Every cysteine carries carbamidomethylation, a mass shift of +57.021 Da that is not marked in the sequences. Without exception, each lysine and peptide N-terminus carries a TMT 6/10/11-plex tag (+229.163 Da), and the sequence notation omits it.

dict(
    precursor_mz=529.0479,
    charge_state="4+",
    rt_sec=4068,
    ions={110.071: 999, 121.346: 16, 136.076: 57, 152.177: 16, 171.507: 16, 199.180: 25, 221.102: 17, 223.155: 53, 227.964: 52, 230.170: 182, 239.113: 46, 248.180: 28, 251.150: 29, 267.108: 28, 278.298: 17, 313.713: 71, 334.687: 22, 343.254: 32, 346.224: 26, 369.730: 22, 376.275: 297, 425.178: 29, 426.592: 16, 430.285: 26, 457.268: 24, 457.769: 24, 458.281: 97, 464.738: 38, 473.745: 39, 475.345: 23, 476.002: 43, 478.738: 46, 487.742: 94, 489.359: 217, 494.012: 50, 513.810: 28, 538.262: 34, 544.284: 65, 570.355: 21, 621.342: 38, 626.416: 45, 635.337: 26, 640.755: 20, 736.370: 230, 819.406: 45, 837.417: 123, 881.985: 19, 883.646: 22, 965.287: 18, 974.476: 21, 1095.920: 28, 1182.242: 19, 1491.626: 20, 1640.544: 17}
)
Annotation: y1+ 376.275 | y2+ 489.359 | y3+ 626.416 | y3++ 313.713 | y6++ 457.268 | y7++ 513.810 | y8++ 570.355 | b1+ 343.254 | b2+ 458.281 | b3+ 621.342 | b4+ 736.370 | b5+ 837.417 | b6+ 974.476 | b6++ 487.742 | b7++ 544.284 | b5-H2O+ 819.406 | b6-H2O++ 478.738 | b9-H2O++ 635.337 | a2+ 430.285 | TH-H2O internal 221.102 | HL-CO internal 223.155 | TH internal 239.113 | HL internal 251.150 | EH internal 267.108 | SAEH internal 425.178 | immonium H 110.071 | immonium Y 136.076 | whole tag 230.170 | y6++ M+1 457.769
Assignment: IDYDTHLLSAEHLK
Confidence: 99%
Modifications: only the fixed ones
Explained intensity: 82%
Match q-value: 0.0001
Order not fixed by the main ion series: S9-E11

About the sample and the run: Taxon: Drosophila melanogaster. Proteins were proteolysed with trypsin. The peptide ions were fragmented by HCD; the mass spectrometer was Orbitrap Fusion.